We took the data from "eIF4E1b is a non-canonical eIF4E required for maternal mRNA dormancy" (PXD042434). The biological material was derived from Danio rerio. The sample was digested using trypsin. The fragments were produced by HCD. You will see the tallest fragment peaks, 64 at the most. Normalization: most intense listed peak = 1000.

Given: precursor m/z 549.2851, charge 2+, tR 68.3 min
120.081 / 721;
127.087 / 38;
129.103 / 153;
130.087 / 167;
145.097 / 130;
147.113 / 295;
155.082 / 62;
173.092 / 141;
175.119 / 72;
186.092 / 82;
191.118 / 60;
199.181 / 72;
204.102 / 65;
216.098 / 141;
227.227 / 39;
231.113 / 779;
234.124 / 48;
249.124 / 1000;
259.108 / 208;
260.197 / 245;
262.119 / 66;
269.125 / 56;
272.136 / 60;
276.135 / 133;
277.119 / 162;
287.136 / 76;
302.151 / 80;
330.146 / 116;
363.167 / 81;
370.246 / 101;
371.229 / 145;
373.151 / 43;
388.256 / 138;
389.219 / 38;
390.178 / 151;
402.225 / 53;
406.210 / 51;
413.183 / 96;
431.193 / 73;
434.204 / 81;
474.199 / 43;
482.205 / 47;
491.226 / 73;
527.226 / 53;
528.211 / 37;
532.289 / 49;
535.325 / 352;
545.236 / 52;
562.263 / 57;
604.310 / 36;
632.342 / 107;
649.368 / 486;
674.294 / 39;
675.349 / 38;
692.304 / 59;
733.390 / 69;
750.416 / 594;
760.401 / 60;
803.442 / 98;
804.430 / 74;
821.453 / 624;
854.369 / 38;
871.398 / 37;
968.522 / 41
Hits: {"EFATNFQLK": "99%"}
Modified residues: none
Formula: C51H76N12O15
Monoisotopic mass: 1096.5553 Da
Bond coverage: 8 of 8
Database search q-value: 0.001
Residues whose order the peaks leave open: none
Fragment ions: Imm-F (120.08); y1-18 (129.10); y1-17 (130.09); AT-28 internal (145.10); y1 (147.11); AT-18 internal (155.08); AT internal (173.09); TN internal (216.10); NF-28 internal (234.12); a2 (249.12); b2-18 (259.11); y2 (260.20); NF internal (262.12); ATN-18 internal (269.13); FQ internal (276.14); b2 (277.12); ATN internal (287.14); b3-18 (330.15); TNF internal (363.17); y3-18 (370.25); y3-17 (371.23); y3 (388.26); FQL internal (389.22); NFQ internal (390.18); y7-18^2 (402.23); b4-18 (431.19); FATN internal (434.20); TNFQ internal (491.23); y4 (535.33); b5-18 (545.24); y5-17 (632.34); y5 (649.37); b6-18 (692.30); y6-17 (733.39); y6 (750.42); y7-18 (803.44); y7-17 (804.43); y7 (821.45); y8 (968.52)